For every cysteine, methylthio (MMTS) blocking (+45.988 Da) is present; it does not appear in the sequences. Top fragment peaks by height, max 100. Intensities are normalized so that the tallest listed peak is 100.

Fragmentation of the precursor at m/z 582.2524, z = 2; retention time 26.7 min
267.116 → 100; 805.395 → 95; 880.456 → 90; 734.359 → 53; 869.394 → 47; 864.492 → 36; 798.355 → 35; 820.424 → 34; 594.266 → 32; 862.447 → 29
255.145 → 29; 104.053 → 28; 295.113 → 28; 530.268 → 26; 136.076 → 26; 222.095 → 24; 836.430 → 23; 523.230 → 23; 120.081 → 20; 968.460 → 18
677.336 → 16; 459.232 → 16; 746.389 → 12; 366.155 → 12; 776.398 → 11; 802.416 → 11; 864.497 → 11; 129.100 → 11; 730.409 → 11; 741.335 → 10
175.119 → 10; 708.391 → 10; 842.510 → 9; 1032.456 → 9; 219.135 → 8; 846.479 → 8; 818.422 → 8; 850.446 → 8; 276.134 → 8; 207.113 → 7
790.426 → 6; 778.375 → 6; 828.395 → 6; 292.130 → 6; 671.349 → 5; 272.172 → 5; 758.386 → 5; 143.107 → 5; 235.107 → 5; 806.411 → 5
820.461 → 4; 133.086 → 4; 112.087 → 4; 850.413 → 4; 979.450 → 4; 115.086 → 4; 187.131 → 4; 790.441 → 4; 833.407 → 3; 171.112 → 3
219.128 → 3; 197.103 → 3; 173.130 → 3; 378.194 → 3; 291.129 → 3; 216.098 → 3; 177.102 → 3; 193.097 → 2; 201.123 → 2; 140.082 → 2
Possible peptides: {"MYAGFAGSM[Oxidation]GR": "near certain"}
Molecular formula: C49H74N14O15S2
Calculated mass: 1162.4900 Da
Precursor error: +0.3 ppm
Explained intensity: 55%
Bond coverage: 7 of 10
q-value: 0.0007
Neutral mass: 1162.490 Da
Order not fixed by the main ion series: G7-G10
What each peak is:
mz,ion
267.116,a2
805.395,y9-CH4SO
734.359,y8-CH4SO
869.394,y9
798.355,y8
594.266,y6
104.053,imm. M
295.113,b2
530.268,y6-CH4SO
136.076,imm. Y
523.230,y5
120.081,imm. F
968.460,y10-CH4SO
677.336,y7-CH4SO
459.232,y5-CH4SO
741.335,y7
175.119,y1
1032.456,y10
276.134,internal-AGF
292.130,internal-YAG
112.087,imm. R-NH3
216.098,internal-AGS

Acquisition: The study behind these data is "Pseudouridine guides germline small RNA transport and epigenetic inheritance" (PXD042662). Species sampled: Arabidopsis thaliana. Anti-GFP magnetic bead co-IP from GFP-NHP2 or Col-0 tissue; in-solution trypsin digestion (TCEP, MMTS); Evosep One 88 min gradient on C18 column; Orbitrap Exploris 480, positive mode DDA, HCD. The sample: extract: anti-GFP immunoprecipitation. The proteins were cleaved with trypsin. Which instrument? Orbitrap Exploris 480.